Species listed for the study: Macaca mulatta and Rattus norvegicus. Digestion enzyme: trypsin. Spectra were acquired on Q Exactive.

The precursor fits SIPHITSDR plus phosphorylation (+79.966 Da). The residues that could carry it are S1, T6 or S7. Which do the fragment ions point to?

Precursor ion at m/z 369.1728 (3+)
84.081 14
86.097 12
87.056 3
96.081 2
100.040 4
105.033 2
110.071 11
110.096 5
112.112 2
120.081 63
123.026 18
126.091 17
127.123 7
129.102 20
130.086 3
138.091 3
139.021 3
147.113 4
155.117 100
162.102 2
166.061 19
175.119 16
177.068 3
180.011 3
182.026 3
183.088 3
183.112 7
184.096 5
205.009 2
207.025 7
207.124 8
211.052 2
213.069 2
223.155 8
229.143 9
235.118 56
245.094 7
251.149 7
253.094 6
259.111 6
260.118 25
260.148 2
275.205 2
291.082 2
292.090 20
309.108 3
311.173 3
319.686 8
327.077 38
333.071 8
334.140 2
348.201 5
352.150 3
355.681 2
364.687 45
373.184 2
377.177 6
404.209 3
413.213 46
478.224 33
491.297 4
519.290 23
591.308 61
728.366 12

What is seen for y6²⁺ at 364.687, y7²⁺ at 413.213 and y5 at 591.308 fits S1 and does not fit T6. The signal assigned to y6²⁺ at 364.687, y7²⁺ at 413.213 and y5 at 591.308 is compatible with S1 and not with S7. The modification sits at S1, so the peptide is S[Phospho]IPHITSDR.

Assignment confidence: 99%
Fragment annotation:
591.308 → y5
413.213 → y7²⁺
364.687 → y6²⁺
478.224 → y4
175.119 → y1
86.097 → L/I immonium
728.366 → y6
110.071 → H immonium
183.112 → b2-H3PO4
253.094 → a2
377.177 → y3
348.201 → int IPH
404.209 → y7-H2O²⁺
355.681 → y6-H2O²⁺